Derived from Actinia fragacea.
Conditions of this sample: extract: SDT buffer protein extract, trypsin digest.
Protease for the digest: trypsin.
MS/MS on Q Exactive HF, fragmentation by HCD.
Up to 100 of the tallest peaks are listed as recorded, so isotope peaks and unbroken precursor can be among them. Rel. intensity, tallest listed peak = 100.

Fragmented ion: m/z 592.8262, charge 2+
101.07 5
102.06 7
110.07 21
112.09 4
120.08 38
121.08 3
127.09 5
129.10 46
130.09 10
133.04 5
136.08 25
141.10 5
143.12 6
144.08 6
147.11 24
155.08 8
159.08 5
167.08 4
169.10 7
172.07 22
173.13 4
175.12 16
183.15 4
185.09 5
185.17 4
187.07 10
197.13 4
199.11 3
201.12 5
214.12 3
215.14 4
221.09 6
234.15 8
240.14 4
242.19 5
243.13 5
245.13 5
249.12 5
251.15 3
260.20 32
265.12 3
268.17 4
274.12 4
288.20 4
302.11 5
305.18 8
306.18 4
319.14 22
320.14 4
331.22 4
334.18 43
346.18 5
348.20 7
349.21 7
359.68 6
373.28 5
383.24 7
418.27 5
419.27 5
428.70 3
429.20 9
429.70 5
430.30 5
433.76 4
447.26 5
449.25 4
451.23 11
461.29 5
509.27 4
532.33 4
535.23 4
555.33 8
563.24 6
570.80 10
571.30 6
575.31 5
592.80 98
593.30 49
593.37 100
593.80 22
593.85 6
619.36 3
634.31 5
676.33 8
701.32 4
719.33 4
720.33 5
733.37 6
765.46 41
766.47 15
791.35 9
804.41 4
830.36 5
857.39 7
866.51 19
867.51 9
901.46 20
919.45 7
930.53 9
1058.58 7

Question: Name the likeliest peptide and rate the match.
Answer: NGFTPLHIASK (99%)

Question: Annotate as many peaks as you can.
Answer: 129.10 is y1-H2O; 765.46 is y7; 120.08 is immonium F; 147.11 is y1; 172.07 is b2; 319.14 is b3; 110.07 is immonium H; 866.51 is y8; 766.47 is y7 iso1; 130.09 is y1-NH3; 867.51 is y8 iso1; 555.33 is y5; 305.18 is y3; 234.15 is y2; 348.20 is internal-PLH; 383.24 is y7²⁺; 144.08 is a2; 302.11 is b3-NH3; 346.18 is internal-FTP; 461.29 is internal-PLHI; 418.27 is y4; 532.33 is internal-PLHIA; 320.14 is b3 iso1; 433.76 is y8²⁺; 449.25 is internal-TPLH; 619.36 is internal-PLHIAS; 121.08 is immonium F iso1